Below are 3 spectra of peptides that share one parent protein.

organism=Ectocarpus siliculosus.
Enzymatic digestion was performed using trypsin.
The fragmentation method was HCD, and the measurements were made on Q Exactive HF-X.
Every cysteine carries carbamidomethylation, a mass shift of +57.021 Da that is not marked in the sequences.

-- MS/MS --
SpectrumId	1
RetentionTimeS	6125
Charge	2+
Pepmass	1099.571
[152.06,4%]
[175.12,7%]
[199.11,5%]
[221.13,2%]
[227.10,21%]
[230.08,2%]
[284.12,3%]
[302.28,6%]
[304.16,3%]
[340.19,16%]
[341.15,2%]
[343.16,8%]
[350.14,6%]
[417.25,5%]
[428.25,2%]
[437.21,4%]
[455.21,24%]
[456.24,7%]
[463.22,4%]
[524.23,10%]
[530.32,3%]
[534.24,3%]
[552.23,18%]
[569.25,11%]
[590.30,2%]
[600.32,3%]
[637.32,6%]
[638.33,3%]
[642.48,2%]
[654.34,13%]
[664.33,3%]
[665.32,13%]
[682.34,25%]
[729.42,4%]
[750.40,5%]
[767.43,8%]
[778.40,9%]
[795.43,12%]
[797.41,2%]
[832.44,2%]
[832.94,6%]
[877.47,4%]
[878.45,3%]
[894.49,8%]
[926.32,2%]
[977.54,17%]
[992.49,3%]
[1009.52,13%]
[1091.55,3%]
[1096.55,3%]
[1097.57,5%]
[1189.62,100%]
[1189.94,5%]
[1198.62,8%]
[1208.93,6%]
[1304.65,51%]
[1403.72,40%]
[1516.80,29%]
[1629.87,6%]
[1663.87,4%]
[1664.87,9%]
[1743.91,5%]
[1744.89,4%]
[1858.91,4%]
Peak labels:
mz,ion
175.12,y1 +R
304.16,y2 +E
417.25,y3 +L
530.32,y4 +I
729.42,y6 +AQ
977.54,y8 +FT
1189.62,y10 +PD
1304.65,y11 +D
1403.72,y12 +V
1516.80,y13 +L
1629.87,y14 +L
1743.91,y15 +N
227.10,b2 +PE
340.19,b3 +L
455.21,b4 +D
569.25,b5 +N
682.34,b6 +L
795.43,b7 +L
894.49,b8 +V
1009.52,b9 +D
750.40,y13-NH3 2+
437.21,b4-H2O
552.23,b5-NH3
664.33,b6-H2O
665.32,b6-NH3
778.40,b7-NH3
877.47,b8-NH3
992.49,b9-NH3
199.11,a2
654.34,a6
767.43,a7
230.08,internal DN
343.16,internal LDN
Leading candidate: PELDNLLVDPDFTAQILER (confidence 0.99)

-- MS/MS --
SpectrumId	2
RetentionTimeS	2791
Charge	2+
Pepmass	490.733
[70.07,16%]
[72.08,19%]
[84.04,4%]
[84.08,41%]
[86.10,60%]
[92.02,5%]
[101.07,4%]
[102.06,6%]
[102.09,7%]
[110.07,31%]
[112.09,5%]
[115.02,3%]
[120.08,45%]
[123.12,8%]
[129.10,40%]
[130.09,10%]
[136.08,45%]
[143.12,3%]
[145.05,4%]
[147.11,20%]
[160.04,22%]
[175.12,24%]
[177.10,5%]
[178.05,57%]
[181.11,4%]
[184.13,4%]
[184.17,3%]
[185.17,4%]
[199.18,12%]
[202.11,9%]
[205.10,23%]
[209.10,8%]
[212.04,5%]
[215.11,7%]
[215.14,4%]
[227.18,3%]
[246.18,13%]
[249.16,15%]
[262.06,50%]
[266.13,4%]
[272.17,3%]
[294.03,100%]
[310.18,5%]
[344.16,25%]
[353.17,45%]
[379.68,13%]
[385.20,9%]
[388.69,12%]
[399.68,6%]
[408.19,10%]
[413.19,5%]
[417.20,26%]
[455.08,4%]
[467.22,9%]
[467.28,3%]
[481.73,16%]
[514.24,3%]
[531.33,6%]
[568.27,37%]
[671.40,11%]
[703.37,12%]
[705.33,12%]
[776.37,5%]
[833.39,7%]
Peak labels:
mz,ion
175.12,y1 +R
467.22,y3 +YE
568.27,y4 +T
705.33,y5 +H
353.17,y5 2+
776.37,y6 +A
388.69,y6 2+
833.39,y7 +G
417.20,y7 2+
205.10,b2 +FG
413.19,b4 +AH
514.24,b5 +T
344.16,y5-H2O 2+
379.68,y6-H2O 2+
408.19,y7-H2O 2+
177.10,a2
385.20,a4
481.73,prec-H2O 2+
266.13,internal GAH
84.04,immonium E-H2O
102.06,immonium E
110.07,immonium H
112.09,immonium R-NH3
120.08,immonium F
136.08,immonium Y
Leading candidate: FGAHTYER (confidence 0.99)

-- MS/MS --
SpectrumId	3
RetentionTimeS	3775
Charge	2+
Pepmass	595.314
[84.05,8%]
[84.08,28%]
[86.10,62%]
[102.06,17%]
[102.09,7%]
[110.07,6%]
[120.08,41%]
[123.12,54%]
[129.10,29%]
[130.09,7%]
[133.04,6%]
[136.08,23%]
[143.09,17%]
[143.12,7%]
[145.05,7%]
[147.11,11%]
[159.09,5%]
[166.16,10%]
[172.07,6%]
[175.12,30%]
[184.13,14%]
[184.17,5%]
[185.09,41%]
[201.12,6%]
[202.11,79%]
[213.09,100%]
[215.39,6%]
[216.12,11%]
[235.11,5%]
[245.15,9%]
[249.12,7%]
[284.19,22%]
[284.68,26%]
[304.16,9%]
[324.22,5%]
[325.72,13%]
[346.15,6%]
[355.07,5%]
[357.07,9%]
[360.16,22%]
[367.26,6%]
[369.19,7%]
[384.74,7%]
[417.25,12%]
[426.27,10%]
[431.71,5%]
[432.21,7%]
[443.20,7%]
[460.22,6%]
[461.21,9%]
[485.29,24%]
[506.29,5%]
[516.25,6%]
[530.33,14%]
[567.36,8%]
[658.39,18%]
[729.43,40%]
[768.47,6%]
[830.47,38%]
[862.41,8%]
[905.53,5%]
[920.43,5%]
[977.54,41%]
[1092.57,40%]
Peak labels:
mz,ion
175.12,y1 +R
304.16,y2 +E
417.25,y3 +L
530.33,y4 +I
658.39,y5 +Q
729.43,y6 +A
830.47,y7 +T
977.54,y8 +F
1092.57,y9 +D
213.09,b2 +PD
360.16,b3 +F
443.20,b4-H2O
185.09,a2
249.12,internal FT
426.27,internal AQIL
84.05,immonium E-H2O
86.10,immonium L/I
102.06,immonium E
120.08,immonium F
Leading candidate: PDFTAQILER (confidence 0.99)

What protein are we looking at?
6-phosphogluconate dehydrogenase, decarboxylating (Esi_0159_0020, D7FLC9).

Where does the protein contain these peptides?
PELDNLLVDPDFTAQILER (394-412), PDFTAQILER (403-412), FGAHTYER (460-467).

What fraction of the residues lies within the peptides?
The sequence coverage is 27 of 496 residues, equal to 5%.